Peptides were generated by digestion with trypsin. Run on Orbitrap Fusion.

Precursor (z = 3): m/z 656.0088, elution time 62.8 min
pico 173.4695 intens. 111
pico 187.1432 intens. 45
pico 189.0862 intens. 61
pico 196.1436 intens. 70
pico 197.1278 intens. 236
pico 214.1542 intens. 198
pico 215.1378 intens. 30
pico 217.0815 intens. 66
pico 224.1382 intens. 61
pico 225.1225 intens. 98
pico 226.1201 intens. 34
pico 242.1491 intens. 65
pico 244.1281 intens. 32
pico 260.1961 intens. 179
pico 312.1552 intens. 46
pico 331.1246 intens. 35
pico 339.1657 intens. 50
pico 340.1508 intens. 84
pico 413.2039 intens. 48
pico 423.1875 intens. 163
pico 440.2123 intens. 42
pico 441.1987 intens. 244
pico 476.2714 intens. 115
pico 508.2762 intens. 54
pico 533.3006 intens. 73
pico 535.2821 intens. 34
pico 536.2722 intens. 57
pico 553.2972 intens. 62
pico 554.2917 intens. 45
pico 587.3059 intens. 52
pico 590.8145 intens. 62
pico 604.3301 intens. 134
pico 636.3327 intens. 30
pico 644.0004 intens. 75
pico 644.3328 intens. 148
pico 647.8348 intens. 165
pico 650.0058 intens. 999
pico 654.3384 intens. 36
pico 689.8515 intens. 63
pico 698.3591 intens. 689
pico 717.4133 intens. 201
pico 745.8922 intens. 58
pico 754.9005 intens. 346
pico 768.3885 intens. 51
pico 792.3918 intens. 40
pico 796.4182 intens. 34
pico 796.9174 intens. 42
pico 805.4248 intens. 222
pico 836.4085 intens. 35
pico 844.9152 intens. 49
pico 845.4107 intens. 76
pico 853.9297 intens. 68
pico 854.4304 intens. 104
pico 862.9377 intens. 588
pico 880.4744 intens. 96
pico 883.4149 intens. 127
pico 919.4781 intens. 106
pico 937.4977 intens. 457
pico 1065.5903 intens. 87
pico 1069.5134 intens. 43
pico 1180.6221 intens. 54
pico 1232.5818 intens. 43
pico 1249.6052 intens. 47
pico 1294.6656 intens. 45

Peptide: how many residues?
The peptide is 17 residues long.

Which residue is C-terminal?
Lysine, written K.

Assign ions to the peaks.
650.0058 → precursor-H2O+++
698.3591 → y12++
862.9377 → y15++
937.4977 → y8
754.9005 → y13++
441.1987 → b4-NH3
197.1278 → TL-H2O internal
805.4248 → y14++
717.4133 → y6
214.1542 → a2
260.1961 → y2
647.8348 → y11++
604.3301 → y5
883.4149 → b8-H2O
476.2714 → y4
919.4781 → y16++
854.4304 → y15-NH3++
225.1225 → b2-NH3
880.4744 → y7
1065.5903 → y9
340.1508 → b3-NH3
845.4107 → b15-H2O++ iso1
533.3006 → y9++
217.0815 → DT internal
242.1491 → b2
689.8515 → y12-NH3++
590.8145 → y10++
553.2972 → b5-H2O
189.0862 → DT-CO internal
224.1382 → b2-H2O
1180.6221 → y10
587.3059 → y5-NH3
768.3885 → b7-H2O
339.1657 → b3-H2O
844.9152 → b15-H2O++
1249.6052 → b11
187.1432 → TL-CO internal
1294.6656 → y11
1069.5134 → b10-NH3
1232.5818 → b11-NH3
796.9174 → y14-NH3++
440.2123 → b4-H2O
331.1246 → TND internal
796.4182 → y14-H2O++
244.1281 → DK internal
215.1378 → TL internal

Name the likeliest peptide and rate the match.
QLDTLTNDKGYLQSELK [99%]